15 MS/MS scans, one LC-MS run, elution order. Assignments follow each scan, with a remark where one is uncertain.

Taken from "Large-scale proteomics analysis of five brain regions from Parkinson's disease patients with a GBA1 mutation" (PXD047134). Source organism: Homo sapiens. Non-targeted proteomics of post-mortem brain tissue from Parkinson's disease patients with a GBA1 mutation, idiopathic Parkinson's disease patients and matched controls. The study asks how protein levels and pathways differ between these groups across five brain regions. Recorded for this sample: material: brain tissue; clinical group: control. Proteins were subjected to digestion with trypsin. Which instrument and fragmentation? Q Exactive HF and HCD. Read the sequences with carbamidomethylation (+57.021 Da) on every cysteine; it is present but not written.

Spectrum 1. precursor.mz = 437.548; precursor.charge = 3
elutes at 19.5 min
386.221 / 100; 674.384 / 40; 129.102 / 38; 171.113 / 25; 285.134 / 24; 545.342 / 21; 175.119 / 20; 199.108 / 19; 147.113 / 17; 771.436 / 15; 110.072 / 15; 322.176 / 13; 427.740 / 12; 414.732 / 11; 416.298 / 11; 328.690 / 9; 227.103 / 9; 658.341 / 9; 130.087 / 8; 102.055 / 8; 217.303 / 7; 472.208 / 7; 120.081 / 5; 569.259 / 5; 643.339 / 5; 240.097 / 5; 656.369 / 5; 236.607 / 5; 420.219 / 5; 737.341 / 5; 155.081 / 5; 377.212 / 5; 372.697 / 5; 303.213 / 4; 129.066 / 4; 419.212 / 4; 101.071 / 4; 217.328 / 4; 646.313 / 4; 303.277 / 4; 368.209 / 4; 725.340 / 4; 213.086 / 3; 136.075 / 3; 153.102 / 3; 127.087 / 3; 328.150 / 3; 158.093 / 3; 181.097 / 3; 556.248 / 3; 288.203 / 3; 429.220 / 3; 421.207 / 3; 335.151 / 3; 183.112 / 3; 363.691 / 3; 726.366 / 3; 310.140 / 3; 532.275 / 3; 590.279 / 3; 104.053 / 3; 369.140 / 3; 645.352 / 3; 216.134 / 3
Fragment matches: y1 = 175.119, y2 = 335.151, y3 = 472.208, y3 2+ = 236.607, y4 = 569.259, y4 2+ = 285.134, b7 2+ = 420.219, y1-NH3 = 158.093, b2-NH3 = 240.097, b3-NH3 = 369.140, b6-NH3 = 725.340, a1 = 101.071, Imm-E = 102.055, Imm-H = 110.072
ID: QQELKDPHCR, probability 90%
Bonds covered: 4 of 9; Order taken from the database: Q1-D6

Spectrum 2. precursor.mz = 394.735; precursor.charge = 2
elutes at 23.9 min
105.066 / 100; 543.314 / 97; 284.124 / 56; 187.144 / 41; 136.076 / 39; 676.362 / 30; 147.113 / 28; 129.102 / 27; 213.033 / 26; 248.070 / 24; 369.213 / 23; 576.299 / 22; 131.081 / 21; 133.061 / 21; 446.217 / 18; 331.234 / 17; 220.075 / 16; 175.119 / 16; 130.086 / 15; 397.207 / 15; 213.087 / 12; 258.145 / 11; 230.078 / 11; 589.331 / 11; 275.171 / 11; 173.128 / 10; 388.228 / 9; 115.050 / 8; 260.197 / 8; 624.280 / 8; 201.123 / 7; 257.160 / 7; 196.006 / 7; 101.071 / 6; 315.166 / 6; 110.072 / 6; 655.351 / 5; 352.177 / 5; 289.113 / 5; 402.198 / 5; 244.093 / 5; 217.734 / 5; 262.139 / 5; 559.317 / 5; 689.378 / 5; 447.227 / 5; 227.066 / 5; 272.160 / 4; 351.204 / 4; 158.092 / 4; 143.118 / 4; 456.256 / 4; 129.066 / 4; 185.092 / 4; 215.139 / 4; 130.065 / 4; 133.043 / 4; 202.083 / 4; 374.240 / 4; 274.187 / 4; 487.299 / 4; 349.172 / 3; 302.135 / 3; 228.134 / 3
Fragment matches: y1 = 147.113, y2 = 275.171, y5 = 589.331, y1-H2O = 129.102, y1-NH3 = 130.086, y2-H2O = 257.160, y2-NH3 = 258.145, Imm-Q = 101.071
ID: KASNLQK, probability 35%; QKASNLK, probability 25%
Another sequence also explains some of the peaks.

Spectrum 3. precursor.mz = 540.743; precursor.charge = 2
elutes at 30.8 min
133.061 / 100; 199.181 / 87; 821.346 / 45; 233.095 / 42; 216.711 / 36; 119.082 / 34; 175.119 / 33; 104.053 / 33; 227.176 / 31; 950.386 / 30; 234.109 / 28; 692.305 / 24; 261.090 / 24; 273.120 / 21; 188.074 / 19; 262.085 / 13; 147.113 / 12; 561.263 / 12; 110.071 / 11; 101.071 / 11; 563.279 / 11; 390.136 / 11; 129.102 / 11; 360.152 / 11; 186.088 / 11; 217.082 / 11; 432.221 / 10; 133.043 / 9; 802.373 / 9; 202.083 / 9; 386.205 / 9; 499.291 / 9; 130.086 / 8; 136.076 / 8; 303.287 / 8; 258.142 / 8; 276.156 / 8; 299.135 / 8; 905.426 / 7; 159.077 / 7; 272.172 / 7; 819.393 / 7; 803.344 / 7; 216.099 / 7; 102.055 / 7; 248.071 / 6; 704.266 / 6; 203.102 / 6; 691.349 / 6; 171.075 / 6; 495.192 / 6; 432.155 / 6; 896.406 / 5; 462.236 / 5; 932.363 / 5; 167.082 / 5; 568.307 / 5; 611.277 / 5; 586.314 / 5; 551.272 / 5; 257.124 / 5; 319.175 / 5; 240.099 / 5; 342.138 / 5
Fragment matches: y1 = 147.113, y2 = 276.156, y3 = 462.236, y4 = 563.279, y5 = 691.349, y6 = 819.393, b2 = 262.085, y1-H2O = 129.102, y1-NH3 = 130.086, y2-H2O = 258.142, y6-NH3 = 802.373, Imm-Q = 101.071, Imm-E = 102.055, Imm-C(cam) = 133.043
ID: TCQQTWEK, probability 90%
Bonds covered: 6 of 7; Order taken from the database: T1-C2
Probable second peptide in the scan: MEEMEQER, charge 2, m/z 541.22; its peaks: y1 = 175.119, b2 = 261.090, y3 = 432.221, y4 = 561.263, y5 = 692.305, y6 = 821.346, y7 = 950.386

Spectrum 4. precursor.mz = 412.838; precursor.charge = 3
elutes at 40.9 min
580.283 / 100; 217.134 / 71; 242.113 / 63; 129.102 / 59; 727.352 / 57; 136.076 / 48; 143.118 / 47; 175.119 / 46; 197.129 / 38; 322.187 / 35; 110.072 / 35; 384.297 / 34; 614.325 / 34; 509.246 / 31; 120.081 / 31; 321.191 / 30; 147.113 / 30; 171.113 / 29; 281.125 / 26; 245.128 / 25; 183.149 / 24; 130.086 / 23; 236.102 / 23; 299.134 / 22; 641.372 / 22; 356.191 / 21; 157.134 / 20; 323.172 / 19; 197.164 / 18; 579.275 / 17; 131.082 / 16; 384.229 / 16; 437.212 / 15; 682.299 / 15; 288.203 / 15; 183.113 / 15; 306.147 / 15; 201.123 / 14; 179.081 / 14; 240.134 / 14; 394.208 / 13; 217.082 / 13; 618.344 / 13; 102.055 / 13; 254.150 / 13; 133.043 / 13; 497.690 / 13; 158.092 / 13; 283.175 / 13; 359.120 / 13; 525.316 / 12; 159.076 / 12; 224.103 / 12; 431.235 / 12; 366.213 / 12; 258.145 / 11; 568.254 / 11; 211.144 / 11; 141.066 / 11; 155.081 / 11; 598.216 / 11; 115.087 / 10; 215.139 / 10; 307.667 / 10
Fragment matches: y1 = 147.113, y4 = 598.216, y7 2+ = 497.690, y1-H2O = 129.102, y1-NH3 = 130.086, a1 = 102.055, a2 = 215.139, Imm-H = 110.072, Imm-C(cam) = 133.043
ID: ELCHVCCMK, probability 90%
Bonds covered: 3 of 8; Order taken from the database: E1-L2, C3-V5, C6-M8

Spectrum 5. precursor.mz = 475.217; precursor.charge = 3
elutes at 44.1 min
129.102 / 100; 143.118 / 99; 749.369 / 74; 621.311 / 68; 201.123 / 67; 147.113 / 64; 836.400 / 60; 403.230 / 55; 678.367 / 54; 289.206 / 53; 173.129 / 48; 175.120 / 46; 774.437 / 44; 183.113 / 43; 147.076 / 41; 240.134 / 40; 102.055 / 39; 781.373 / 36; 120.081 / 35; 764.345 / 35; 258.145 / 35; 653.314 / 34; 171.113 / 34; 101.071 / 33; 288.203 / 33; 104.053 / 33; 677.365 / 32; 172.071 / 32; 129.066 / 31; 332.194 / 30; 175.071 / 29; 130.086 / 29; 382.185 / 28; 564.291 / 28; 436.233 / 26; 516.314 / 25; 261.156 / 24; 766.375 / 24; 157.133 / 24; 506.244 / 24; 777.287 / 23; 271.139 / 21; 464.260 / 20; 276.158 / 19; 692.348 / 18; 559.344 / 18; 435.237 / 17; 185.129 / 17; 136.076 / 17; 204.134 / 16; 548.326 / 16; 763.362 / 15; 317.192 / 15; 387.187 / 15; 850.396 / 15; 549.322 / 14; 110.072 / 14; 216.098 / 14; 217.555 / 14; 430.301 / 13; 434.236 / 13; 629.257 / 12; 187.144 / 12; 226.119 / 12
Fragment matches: y1 = 147.113, y2 = 204.134, y3 = 261.156, y4 = 332.194, y5 = 403.230, y6 = 516.314, b7 = 777.287, y1-H2O = 129.102, y1-NH3 = 130.086, a2 = 175.071, Imm-E = 102.055, Imm-M = 104.053
ID: DSKEDSDMLAAGGK, probability 99%
Bonds covered: 7 of 13; Order taken from the database: D1-D7

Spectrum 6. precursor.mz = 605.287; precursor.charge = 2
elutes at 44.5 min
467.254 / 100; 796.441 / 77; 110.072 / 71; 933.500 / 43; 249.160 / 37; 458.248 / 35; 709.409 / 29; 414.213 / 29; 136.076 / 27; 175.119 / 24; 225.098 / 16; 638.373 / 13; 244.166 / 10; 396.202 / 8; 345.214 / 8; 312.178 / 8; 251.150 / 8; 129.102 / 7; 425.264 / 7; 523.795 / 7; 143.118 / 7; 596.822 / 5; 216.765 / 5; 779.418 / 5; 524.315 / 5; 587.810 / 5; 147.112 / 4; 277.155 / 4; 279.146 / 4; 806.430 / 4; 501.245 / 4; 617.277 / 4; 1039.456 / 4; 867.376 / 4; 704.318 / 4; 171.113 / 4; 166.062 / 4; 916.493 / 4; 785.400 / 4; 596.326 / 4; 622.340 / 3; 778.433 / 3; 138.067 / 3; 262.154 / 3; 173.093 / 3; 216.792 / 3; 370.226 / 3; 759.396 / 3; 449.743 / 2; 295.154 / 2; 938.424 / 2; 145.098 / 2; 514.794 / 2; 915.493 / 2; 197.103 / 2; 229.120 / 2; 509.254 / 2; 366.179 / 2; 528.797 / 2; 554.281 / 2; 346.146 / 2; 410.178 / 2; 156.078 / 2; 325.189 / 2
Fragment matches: y1 = 147.112, y5 = 617.277, y6 = 704.318, y7 = 867.376, y8 = 938.424, y9 = 1039.456, b2 = 171.113, y1-H2O = 129.102, b4-H2O = 325.189, a2 = 143.118, a3 = 244.166, Imm-Y = 136.076
ID: AVTAYSPEDEK, probability 90%
Bonds covered: 6 of 10; Order taken from the database: A1-V2, P7-E10
Probable second peptide in the scan: YIHSANVLHR, charge 2, m/z 605.33; its peaks: y1 = 175.119, b2 = 277.155, y2 = 312.178, b3 = 414.213, y3 = 425.264, b4 = 501.245, y5 = 638.373, y6 = 709.409, b7 = 785.400, y7 = 796.441, y8 = 933.500

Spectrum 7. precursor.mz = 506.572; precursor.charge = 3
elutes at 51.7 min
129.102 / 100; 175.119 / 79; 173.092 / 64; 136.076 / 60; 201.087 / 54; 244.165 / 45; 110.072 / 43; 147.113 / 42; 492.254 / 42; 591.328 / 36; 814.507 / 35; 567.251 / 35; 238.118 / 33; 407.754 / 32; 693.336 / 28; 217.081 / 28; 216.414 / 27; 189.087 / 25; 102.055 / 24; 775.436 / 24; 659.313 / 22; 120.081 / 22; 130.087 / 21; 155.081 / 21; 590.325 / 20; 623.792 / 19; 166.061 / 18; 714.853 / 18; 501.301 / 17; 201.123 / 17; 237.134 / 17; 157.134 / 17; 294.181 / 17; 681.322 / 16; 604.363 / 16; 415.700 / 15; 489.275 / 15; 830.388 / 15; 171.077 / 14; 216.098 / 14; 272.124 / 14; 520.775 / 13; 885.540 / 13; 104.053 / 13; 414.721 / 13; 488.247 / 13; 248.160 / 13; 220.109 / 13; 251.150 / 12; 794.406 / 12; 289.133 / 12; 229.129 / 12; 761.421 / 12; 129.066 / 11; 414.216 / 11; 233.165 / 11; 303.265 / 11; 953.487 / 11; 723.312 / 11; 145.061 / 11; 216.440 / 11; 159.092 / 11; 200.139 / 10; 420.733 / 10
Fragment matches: y1 = 175.119, y6 = 693.336, y7 = 830.388, y7 2+ = 415.700, y10 2+ = 567.251, y11 2+ = 623.792, y12 2+ = 659.313, b2 = 201.087, b3 = 272.124, a2 = 173.092, Imm-E = 102.055, Imm-H = 110.072, Imm-F = 120.081
ID: AEALSTDHGEGFQR, probability 90%
Bonds covered: 6 of 13; Order taken from the database: A1-E2, S5-D7, G9-Q13

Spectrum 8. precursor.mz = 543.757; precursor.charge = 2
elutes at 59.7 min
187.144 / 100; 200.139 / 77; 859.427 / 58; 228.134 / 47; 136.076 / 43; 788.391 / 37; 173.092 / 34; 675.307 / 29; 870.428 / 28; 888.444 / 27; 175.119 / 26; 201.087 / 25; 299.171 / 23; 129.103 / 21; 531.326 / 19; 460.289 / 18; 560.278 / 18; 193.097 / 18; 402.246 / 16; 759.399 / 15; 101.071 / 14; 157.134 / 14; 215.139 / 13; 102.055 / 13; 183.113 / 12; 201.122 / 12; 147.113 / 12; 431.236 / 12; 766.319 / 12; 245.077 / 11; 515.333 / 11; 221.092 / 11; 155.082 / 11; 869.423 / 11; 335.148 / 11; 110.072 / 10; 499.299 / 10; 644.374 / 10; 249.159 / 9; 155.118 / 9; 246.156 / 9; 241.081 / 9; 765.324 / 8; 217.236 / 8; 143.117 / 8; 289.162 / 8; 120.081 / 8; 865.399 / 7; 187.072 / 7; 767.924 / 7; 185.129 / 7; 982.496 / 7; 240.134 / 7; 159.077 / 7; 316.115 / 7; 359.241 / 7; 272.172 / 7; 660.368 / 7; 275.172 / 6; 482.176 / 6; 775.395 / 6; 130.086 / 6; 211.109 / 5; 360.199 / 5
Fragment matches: y1 = 175.119, y2 = 246.156, y3 = 359.241, y4 = 460.289, y5 = 531.326, y6 = 660.368, y7 = 775.395, b2 = 241.081, Imm-Q = 101.071, Imm-E = 102.055
ID: (pyro)-QEADEATLAR, probability 90%
Bonds covered: 8 of 9; Order taken from the database: Q1-E2
Probable second peptide in the scan: NLALDEAGQR, charge 2, m/z 543.78; its peaks: b2 = 228.134, b3 = 299.171, y3 = 360.199, y4 = 431.236, y5 = 560.278, y6 = 675.307, y7 = 788.391, y8 = 859.427

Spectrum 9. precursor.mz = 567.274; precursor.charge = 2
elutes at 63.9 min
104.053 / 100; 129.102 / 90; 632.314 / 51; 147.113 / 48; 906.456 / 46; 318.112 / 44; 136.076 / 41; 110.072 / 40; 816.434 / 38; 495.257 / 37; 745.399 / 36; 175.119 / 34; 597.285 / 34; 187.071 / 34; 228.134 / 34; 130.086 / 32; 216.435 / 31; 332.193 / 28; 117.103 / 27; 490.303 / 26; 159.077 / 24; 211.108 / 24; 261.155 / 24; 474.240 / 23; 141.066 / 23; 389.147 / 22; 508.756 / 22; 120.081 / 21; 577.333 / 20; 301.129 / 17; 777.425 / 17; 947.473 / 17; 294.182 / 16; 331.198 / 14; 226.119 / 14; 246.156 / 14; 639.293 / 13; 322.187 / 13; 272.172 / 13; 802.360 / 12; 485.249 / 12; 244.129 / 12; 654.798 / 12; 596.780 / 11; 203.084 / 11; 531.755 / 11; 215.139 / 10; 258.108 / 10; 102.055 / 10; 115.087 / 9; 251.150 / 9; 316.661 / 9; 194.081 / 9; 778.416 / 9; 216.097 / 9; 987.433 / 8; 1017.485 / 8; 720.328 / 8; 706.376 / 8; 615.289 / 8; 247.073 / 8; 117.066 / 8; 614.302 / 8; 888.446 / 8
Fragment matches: y1 = 147.113, y2 = 261.155, y3 = 332.193, b7 = 802.360, b9 = 987.433, y1-H2O = 129.102, y1-NH3 = 130.086, y2-NH3 = 244.129, Imm-E = 102.055
ID: KAEDDDKANK, probability 55%

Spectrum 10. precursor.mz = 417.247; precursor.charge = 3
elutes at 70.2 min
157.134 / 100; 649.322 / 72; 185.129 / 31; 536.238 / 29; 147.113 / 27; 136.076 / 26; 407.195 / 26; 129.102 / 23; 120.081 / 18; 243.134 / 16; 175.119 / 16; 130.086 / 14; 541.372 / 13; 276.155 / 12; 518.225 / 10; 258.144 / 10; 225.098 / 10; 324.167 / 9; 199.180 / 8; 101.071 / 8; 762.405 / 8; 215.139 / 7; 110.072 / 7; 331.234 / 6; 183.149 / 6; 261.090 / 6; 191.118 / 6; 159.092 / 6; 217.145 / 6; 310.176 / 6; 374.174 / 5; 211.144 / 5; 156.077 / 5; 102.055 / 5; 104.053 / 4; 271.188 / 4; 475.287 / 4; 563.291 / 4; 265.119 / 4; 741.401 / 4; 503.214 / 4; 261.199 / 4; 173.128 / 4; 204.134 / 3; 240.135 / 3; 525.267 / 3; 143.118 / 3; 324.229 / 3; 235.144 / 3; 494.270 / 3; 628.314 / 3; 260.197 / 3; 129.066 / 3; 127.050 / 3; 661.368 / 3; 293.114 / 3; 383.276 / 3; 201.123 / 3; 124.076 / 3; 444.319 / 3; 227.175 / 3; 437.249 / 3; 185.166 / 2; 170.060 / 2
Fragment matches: y1 = 147.113, y3 = 331.234, y4 = 444.319, y5 = 541.372, y5 2+ = 271.188, b2 = 225.098, b3 = 324.167, b4 = 437.249, b5 = 494.270, y1-H2O = 129.102, y1-NH3 = 130.086, y2-NH3 = 201.123, b6-H2O = 563.291, Imm-Q = 101.071, Imm-H = 110.072
ID: SHVLGSQPILAK, probability 99%
Bonds covered: 8 of 11; Order taken from the database: S1-H2, S6-Q7, L10-A11

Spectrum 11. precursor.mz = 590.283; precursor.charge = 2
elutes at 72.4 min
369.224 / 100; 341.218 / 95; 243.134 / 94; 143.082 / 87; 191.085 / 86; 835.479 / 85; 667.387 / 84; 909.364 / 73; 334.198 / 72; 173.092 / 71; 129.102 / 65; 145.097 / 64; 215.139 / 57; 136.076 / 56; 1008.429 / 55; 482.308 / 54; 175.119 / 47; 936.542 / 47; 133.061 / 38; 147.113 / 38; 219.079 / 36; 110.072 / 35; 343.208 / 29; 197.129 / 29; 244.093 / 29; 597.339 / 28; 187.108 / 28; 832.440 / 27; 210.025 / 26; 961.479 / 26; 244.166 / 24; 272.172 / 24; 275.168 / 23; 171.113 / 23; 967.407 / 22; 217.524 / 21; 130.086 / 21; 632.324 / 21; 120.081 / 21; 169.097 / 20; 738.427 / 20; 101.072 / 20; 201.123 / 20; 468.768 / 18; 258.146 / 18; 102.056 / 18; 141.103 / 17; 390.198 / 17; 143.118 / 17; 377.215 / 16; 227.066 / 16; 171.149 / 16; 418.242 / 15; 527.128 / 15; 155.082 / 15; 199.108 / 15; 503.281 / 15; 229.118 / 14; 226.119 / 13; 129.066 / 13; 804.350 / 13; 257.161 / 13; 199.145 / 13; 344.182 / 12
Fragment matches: y1 = 147.113, y2 = 275.168, y3 = 390.198, y4 = 503.281, y5 = 632.324, y7 = 832.440, y8 = 961.479, b2 = 219.079, y1-H2O = 129.102, y1-NH3 = 130.086, y2-H2O = 257.161, y2-NH3 = 258.146, a2 = 191.085, Imm-Q = 101.072, Imm-E = 102.056
ID: SMESIEIDQK, probability 90%
Bonds covered: 7 of 9; Order taken from the database: S1-M2, S4-I5
Probable second peptide in the scan: LETPAPQVPAR, charge 2, m/z 589.83; its peaks: y1 = 175.119, b2 = 243.134, y3 = 343.208, b3 = 344.182, y6 = 667.387, y7 = 738.427, y8 = 835.479

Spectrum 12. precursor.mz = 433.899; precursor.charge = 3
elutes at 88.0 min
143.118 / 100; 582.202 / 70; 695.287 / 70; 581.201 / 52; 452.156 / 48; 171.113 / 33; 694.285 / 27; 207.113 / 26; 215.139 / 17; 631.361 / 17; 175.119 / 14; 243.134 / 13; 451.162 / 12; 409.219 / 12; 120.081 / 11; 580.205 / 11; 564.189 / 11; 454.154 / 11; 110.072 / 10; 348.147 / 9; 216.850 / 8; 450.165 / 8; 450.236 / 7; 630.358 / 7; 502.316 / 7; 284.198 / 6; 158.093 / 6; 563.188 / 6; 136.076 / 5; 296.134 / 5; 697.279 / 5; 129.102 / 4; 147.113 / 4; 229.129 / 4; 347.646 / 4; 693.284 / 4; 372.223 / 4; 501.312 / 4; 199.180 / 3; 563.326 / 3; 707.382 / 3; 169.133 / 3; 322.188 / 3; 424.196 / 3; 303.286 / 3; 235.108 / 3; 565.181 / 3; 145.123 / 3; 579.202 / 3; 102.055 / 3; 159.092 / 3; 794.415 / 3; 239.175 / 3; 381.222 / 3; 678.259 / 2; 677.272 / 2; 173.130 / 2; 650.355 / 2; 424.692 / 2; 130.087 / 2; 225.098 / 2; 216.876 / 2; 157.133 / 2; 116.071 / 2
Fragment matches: y1 = 175.119, y2 = 322.188, y4 = 563.326, y5 = 650.355, y6 = 707.382, y7 = 794.415, b2 = 225.098, b3 = 296.134, b4 = 409.219, y1-NH3 = 158.093, a4 = 381.222, Imm-H = 110.072, Imm-F = 120.081
ID: HSALPSGSLQFR, probability 90%
Bonds covered: 9 of 11; Order taken from the database: H1-S2, L9-Q10

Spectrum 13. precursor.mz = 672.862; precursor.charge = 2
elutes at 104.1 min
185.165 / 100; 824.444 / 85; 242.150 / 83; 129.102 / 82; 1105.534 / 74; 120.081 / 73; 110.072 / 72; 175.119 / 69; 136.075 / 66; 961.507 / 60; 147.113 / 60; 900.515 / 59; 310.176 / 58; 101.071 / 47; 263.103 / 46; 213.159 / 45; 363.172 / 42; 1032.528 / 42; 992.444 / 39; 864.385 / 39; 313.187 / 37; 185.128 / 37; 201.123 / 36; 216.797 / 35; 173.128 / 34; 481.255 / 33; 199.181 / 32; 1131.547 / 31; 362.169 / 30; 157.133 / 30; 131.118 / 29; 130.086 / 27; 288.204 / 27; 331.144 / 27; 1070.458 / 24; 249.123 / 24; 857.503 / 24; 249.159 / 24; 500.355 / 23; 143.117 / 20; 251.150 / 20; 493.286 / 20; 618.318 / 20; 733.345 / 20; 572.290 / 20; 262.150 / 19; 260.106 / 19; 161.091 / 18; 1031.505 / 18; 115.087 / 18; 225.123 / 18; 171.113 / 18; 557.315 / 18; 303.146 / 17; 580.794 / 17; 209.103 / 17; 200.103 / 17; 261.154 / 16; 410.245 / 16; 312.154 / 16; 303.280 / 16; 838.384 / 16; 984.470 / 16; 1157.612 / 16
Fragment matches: y1 = 175.119, y2 = 288.204, y7 = 824.444, y8 = 961.507, y8 2+ = 481.255, b2 = 185.128, b3 = 313.187, y10-NH3 2+ = 572.290, a2 = 157.133, Imm-Q = 101.071, Imm-H = 110.072, Imm-F = 120.081
ID: LAQAHGFQGFLR, probability 99%
Bonds covered: 6 of 11; Order taken from the database: L1-A2, G6-F10
Probable second peptide in the scan: LQLQMDNLESR, charge 2, m/z 673.84; its peaks: b2 = 242.150, y2 = 262.150, y5 = 618.318, y6 = 733.345, y7 = 864.385, y8 = 992.444, y9 = 1105.534

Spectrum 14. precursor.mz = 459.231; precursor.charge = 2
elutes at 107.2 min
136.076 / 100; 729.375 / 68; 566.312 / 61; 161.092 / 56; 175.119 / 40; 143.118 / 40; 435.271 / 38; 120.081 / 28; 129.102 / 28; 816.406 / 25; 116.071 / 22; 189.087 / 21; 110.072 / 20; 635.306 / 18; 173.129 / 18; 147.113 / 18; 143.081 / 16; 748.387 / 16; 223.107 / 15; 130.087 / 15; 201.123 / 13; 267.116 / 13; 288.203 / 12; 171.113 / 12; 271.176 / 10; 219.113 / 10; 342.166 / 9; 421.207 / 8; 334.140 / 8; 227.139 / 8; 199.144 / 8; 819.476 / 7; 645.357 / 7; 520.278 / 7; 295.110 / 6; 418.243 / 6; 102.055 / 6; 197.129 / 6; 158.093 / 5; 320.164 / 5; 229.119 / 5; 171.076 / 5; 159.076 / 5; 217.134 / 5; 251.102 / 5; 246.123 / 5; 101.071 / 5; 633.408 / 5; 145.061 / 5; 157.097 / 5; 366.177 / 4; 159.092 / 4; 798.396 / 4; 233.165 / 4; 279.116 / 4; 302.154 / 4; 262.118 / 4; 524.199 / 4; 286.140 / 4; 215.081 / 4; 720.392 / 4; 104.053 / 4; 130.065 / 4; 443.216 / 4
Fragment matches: y1 = 175.119, y2 = 288.203, y3 = 435.271, y4 = 566.312, y5 = 729.375, y6 = 816.406, b2 = 189.087, y1-NH3 = 158.093, y2-NH3 = 271.176, y3-NH3 = 418.243, y6-H2O = 798.396, b2-H2O = 171.076, b3-H2O = 334.140, a2 = 161.092, int. SY-CO = 223.107, int. SY = 251.102, int. YM-CO = 267.116, int. MF = 279.116, int. YM = 295.110, Imm-M = 104.053, Imm-F = 120.081, Imm-Y = 136.076
ID: TSYMFLR, probability 99%
Bonds covered: 6 of 6; Order taken from the database: none

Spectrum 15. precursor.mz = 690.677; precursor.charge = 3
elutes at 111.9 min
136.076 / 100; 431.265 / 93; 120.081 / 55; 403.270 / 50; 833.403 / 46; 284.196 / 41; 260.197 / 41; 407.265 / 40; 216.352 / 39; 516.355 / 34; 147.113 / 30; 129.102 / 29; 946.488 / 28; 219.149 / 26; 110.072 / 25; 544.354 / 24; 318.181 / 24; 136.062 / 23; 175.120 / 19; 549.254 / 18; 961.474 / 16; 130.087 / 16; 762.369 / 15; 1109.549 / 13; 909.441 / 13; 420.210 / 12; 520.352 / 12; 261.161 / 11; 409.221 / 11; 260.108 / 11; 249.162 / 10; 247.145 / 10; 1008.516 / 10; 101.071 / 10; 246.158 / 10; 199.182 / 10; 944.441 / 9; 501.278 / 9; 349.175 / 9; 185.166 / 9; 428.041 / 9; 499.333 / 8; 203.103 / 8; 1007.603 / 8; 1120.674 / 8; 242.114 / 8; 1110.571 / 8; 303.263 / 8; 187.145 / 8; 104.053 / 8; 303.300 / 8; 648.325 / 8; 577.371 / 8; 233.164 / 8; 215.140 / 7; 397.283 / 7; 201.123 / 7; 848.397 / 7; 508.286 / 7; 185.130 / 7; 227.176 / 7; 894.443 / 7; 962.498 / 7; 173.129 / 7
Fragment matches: y1 = 147.113, y3 = 349.175, y4 = 420.210, y5 = 549.254, y6 = 648.325, y7 = 762.369, y8 = 833.403, y9 = 946.488, y10 = 1109.549, b2 = 247.145, b8 = 848.397, b9 = 961.474, y1-H2O = 129.102, y1-NH3 = 130.087, b9-NH3 = 944.441, a2 = 219.149, Imm-Q = 101.071, Imm-F = 120.081, Imm-Y = 136.076
ID: FVSQTNGNLYIANVEASDK, probability 99%
Bonds covered: 11 of 18; Order taken from the database: F1-V2, S3-N8, S17-D18